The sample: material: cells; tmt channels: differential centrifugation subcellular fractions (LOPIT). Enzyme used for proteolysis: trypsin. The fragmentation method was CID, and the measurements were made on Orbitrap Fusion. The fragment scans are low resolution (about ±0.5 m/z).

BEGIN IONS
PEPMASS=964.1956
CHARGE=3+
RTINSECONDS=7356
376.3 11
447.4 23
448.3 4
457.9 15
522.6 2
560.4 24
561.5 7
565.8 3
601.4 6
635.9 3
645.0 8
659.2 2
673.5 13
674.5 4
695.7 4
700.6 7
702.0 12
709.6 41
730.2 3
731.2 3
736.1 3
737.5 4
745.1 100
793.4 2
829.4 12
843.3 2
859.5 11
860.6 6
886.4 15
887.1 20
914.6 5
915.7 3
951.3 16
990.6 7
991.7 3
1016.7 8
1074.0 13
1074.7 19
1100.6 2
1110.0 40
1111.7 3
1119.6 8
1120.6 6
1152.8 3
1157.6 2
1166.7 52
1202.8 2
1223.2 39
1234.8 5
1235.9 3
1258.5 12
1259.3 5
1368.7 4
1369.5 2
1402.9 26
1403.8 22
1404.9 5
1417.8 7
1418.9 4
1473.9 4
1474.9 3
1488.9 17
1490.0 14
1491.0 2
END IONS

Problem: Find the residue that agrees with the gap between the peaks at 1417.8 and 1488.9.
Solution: gap=71.1; residue=alanine (A); residue mass=71.0

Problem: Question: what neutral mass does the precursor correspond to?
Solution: M = (m/z − 1.00728) × 3 = 2889.565 Da.

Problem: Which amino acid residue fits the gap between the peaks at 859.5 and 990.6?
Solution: The gap is 131.1, which matches methionine (M), residue mass 131.0.

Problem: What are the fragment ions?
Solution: {"376.3": "y1 +K(+229.16)", "447.4": "y2 +A", "560.4": "y3 +I", "673.5": "y4 +L", "859.5": "y6 +DA", "990.6": "y7 +M", "1119.6": "y8 +E", "1234.8": "y9 +D", "1402.9": "y11 +PA", "702.0": "y11^2+", "1473.9": "y12 +A", "737.5": "y12^2+", "700.6": "b2 +(+229.16)-LK(+229.16)", "914.6": "b4 +VD", "457.9": "b4^2+", "565.8": "b6^2+ +ES", "601.4": "b7^2+ +A", "1417.8": "b9 +SE", "709.6": "b9^2+", "1488.9": "b10 +A", "745.1": "b10^2+", "829.4": "b12^2+ +PA", "886.4": "b13^2+ +D", "951.3": "b14^2+ +E", "1016.7": "b15^2+ +M", "1074.0": "b16^2+ +D", "1110.0": "b17^2+ +A", "1258.5": "b20^2+ +LIA", "1100.6": "b17-18^2+", "448.3": "y2 13C", "561.5": "y3 13C", "674.5": "y4 13C", "860.6": "y6 13C", "915.7": "b4 13C", "991.7": "y7 13C", "1120.6": "y8 13C", "1235.9": "y9 13C", "1403.8": "y11 13C", "1418.9": "b9 13C", "1474.9": "y12 13C", "1490.0": "b10 13C"}

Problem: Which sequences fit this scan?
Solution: (+229.16)-LK(+229.16)VDESASEAPADEMDALIAK(+229.16), 99%

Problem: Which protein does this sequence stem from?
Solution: Narbonolide/10-deoxymethynolide synthase PikA1 (PAPYR_8948, A0ABQ8U9J5), residues 2775 to 2795.

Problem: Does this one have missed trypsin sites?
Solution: 1; cleavage was missed after K2.

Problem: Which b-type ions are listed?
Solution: b2, b4, b6, b7, b9, b10, b12, b13, b14, b15, b16, b17 and b20.